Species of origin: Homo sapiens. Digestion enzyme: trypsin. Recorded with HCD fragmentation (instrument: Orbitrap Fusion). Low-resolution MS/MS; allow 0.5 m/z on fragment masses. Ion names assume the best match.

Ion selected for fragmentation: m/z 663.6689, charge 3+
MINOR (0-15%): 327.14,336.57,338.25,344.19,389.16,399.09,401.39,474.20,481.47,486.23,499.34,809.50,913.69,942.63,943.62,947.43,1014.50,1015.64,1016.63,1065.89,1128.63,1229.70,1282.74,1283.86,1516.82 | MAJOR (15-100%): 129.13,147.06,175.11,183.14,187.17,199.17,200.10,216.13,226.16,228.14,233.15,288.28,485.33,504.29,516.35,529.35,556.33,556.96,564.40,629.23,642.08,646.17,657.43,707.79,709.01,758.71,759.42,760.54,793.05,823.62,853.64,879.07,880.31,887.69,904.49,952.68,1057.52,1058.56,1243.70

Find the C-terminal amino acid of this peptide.
Residue: arginine (R).

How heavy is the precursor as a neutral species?
1987.985 Da, where the mass equals 3 times (m/z − 1.00728).

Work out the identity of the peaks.
175.11: y1 +R, 288.28: y2 +I, 516.35: y4 +LD, 629.23: y5 +L, 1015.64: y8 +EEK, 1128.63: y9 +L, 1243.70: y10 +D, 1516.82: y12 +SW, 823.62: y13++ +E, 887.69: y14++ +Q, 216.13: b2 +SQ, 344.19: b3 +Q, 942.63: y15-H2O++, 199.17: b2-NH3, 327.14: b3-NH3, 499.34: y4-NH3 or y8-H2O++

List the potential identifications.
- SQQESWDLEEKLLDIR - 0.99

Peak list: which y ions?
y1, y2, y4, y5, y8, y9, y10, y12, y13 and y14.

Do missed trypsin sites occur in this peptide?
1; cleavage was missed after K11.